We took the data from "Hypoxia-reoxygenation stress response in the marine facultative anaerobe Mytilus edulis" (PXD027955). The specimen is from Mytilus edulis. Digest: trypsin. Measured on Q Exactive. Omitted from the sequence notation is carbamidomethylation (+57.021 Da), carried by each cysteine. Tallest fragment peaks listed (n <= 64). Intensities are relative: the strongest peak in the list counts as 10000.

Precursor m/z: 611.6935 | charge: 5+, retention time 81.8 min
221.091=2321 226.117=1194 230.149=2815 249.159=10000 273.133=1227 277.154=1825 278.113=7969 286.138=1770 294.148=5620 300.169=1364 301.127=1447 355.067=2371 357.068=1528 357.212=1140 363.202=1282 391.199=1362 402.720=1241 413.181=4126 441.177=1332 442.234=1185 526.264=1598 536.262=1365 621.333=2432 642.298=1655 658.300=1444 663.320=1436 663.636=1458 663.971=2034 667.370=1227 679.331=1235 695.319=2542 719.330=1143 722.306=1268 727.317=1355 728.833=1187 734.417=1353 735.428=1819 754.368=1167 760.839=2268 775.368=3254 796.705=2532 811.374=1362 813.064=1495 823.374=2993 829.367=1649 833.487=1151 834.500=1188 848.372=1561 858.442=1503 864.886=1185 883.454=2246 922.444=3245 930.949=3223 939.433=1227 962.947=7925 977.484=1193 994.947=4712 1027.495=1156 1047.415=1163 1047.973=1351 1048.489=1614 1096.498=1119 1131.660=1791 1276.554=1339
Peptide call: IYGGYIGDVKPVAHMIGEM[Oxidation]REPSEDM[Oxidation]K (45%) or IYGGYIGDVKPVAHM[Oxidation]IGEMREPSEDM[Oxidation]K (40%)
Protein: THD domain-containing protein (MEDL_58070, A0A8S3UIX5)
Taxon: Mytilus edulis
Interpreted peaks (best match):
249.159: a2
278.113: int YGG
962.947: y17-CH4SO++
294.148: y2
994.947: y17++
230.149: y2-CH4SO
695.319: y12-CH4SO++
796.705: y21+++
663.971: y17+++ isotope
277.154: b2
286.138: int IGD
663.636: y17+++
658.300: y6-CH4SO
536.262: int PVAHM
391.199: b4
727.317: y12++
1276.554: y11-CH4SO
441.177: int YGGY
363.202: a4
722.306: y6
667.370: b13++